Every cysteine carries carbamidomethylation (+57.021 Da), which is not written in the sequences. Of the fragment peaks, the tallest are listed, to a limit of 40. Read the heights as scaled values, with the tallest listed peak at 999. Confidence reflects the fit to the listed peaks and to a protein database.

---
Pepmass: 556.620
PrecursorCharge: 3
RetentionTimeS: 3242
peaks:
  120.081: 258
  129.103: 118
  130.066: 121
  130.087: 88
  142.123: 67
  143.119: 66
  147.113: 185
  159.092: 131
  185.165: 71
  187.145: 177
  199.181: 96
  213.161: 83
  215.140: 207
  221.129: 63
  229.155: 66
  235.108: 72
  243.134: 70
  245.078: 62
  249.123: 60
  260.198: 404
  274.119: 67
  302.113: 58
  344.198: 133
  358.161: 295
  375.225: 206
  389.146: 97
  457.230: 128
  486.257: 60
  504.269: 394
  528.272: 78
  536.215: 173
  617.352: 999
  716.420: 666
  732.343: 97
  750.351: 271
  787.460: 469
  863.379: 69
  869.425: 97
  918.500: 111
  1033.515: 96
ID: LTFSWDMAVLEDIK
Certainty: 0.99
Cleavages seen: 9 of 13
Order not shown by the fragments: L1-T2, F3-D6
Peaks accounted for:
imm F	120.081
y1-H2O	129.103
y1-NH3	130.087
y1	147.113
imm W	159.092
internal VL-CO	185.165
a2	187.145
internal VL	213.161
b2	215.140
internal TF-CO	221.129
internal FS	235.108
internal LE	243.134
internal ED	245.078
internal TF	249.123
y2	260.198
internal SW	274.119
internal WD	302.113
b3-H2O	344.198
internal LED	358.161
y3	375.225
internal SWD	389.146
internal VLED	457.230
y4-H2O	486.257
y4	504.269
internal FSWD	536.215
y5	617.352
y6	716.420
b6-H2O	732.343
b6	750.351
y7	787.460
b7-H2O	863.379
y8	918.500

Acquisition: Taxon: Homo sapiens. The method of fragmentation was HCD.